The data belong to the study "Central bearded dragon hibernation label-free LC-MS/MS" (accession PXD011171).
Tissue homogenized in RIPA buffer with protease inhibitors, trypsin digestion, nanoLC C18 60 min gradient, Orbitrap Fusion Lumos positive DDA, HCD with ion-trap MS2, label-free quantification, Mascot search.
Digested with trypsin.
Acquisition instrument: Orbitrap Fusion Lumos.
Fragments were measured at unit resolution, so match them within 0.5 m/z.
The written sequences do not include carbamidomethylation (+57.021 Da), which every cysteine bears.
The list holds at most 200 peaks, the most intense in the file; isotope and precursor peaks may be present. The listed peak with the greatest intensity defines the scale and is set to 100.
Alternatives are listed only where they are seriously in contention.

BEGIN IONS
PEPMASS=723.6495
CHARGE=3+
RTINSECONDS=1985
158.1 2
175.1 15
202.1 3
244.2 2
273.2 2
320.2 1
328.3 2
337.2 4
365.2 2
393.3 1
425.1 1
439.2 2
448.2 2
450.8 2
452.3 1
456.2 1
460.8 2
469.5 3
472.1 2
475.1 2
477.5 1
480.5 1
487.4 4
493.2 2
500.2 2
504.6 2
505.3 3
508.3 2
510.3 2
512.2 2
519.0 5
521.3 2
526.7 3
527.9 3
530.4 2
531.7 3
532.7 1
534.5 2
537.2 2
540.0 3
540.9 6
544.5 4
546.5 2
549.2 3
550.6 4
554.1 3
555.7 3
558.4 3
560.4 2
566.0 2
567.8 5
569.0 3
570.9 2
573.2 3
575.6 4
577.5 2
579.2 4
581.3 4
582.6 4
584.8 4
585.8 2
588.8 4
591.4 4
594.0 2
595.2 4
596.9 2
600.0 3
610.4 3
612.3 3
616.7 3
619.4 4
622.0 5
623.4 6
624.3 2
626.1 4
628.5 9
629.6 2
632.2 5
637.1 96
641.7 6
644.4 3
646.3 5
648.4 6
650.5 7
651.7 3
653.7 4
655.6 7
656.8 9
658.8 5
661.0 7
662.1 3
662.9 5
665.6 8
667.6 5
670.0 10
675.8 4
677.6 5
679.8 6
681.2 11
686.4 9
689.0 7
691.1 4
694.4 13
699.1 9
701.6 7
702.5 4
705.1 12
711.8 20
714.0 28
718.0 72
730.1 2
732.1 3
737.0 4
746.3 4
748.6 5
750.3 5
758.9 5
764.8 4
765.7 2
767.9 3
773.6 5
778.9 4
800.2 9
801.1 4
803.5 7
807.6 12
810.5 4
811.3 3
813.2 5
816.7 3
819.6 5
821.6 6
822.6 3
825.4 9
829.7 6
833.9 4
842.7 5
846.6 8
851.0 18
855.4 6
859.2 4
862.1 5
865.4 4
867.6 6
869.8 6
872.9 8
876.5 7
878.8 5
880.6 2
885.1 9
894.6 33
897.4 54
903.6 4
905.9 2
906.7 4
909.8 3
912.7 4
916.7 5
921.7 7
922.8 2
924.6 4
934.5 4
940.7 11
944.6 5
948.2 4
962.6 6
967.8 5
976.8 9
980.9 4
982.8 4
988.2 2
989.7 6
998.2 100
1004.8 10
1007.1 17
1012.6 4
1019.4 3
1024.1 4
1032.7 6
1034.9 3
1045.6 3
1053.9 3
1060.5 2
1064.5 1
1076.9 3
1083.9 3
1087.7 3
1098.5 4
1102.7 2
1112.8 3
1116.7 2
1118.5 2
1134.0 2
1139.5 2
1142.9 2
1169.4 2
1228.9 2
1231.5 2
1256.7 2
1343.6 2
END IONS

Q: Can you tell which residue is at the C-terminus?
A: Arginine, written R.

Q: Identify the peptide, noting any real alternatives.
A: {"SGGYSSSRDYGRSQGGYNDR": "very strong, 98%"}

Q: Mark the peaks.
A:
175.1 y1 +R
681.2 y6
637.1 y11(2+)
694.4 y12(2+) +D
656.8 y17(3+)
202.1 b3 +SGG
897.4 b9
1060.5 b10 +Y
940.7 b18(2+)
998.2 b19(2+) +D
628.5 b12-H2O(2+) or y11-NH3(2+)
670.0 y18-H2O(3+) or y18-NH3(3+)
718.0 prec-H2O(3+)

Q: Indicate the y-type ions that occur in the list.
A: y1, y6, y11, y12 and y17.

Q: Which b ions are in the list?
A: b3, b9, b10, b18 and b19.

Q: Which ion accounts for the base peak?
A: The ion observed at m/z 998.2 is b19(2+). It represents the first 19 residues (SGGYSSSRDYGRSQGGYND), charge 2+.